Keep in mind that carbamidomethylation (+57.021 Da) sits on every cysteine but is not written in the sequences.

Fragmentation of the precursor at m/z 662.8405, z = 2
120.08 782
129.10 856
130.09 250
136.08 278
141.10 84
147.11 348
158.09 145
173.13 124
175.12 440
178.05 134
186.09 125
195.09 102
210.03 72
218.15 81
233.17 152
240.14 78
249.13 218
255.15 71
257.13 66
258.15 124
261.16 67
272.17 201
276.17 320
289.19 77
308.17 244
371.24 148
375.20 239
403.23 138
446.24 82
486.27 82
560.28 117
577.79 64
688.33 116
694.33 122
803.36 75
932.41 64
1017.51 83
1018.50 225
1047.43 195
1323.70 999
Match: IGHLQEELEEK (leaning, 75%)
Measured neutral mass: 1323.666 Da
Annotated peaks:
y1+ 147.11
y8+ 1017.51
y9++ 577.79
b3+ 308.17
y1-H2O+ 129.10
y1-NH3+ 130.09
y2-H2O+ 258.15

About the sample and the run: Material from Homo sapiens was analysed. The sample: strain: Jurkat clone E6-1; material: cells; medium: RPMI-1640 with 10% FBS. Enzymatic digestion was performed using trypsin. These spectra were measured on Q Exactive. Charge deconvolution was applied to those fragments whose charge was readable.